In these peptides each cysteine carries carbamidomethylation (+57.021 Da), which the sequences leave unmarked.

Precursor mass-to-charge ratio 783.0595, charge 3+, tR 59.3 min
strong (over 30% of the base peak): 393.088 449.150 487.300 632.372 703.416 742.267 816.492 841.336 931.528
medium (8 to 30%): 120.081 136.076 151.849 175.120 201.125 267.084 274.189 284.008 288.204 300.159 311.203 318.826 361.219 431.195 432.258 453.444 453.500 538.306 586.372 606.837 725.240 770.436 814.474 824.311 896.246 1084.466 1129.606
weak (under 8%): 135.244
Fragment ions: y6 = 632.372, y7 = 703.416, b7 = 742.267, y9 = 931.528, y8 = 816.492, b8 = 841.336, b7-NH3 = 725.240, y4 = 432.258, b8-NH3 = 824.311, y3 = 361.219, b10-NH3 = 1084.466, int. MALD = 431.195, immonium F = 120.081, int. ALD = 300.159, y1 = 175.120, int. SL = 201.125, y2 = 274.189
Putative IDs:
  [Gln->pyro-Glu]-QESGNNEVIFMALDLASLASVR (probable, 90%)
Theoretical neutral mass: 2346.1526 Da
Error: +1.7 ppm
Bond coverage: 10 of 21
Protein: Dehydrogenase/reductase SDR family member 13 (DHRS13, Q6UX07)

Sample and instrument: Sample from Homo sapiens. Peptides were produced with trypsin as the protease. Fragmentation = HCD.